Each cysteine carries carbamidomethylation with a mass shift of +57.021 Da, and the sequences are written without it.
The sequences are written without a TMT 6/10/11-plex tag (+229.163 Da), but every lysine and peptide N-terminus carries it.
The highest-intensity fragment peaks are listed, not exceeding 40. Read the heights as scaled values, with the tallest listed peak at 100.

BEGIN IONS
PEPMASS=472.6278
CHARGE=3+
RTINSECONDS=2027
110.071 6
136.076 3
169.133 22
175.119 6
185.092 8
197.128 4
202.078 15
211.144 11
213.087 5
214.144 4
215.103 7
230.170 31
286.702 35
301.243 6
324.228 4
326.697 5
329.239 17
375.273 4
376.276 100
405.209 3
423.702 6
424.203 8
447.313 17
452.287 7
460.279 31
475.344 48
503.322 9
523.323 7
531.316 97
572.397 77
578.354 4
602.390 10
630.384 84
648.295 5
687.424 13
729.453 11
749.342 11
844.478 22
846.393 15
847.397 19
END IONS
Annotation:
- y1 +K, 376.276
- y2 +V, 475.344
- y3 +P, 572.397
- y3²⁺, 286.702
- y4 +D, 687.424
- b1 +V, 329.239
- b2 +M, 460.279
- b3 +A, 531.316
- b4 +V, 630.384
- b5 +V, 729.453
- b6 +D, 844.478
- a1, 301.243
- a3, 503.322
- a4, 602.390
- int(PV-CO), 169.133
- int(DP-CO), 185.092
- int(PV), 197.128
- int(DP), 213.087
- int(VD), 215.103
- tag ion, 230.170
First choice: VMAVVDPVK, 0.99
Formula: C59[13C]8H116N12[15N]2O16S
Intensity explained: 80%
Observed mass: 1414.862 Da

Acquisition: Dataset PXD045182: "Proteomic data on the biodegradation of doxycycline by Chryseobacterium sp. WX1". Source species: Chryseobacterium sp. P567. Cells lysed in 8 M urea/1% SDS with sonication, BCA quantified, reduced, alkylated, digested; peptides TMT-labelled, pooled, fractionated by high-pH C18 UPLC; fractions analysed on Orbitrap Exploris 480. The sample: strain: WX1; material: cells; time: 24 h; medium: doxycycline degradation medium. Cleavage enzyme: trypsin. Mass spectrometer: Orbitrap Exploris 480. Fragmentation method: HCD.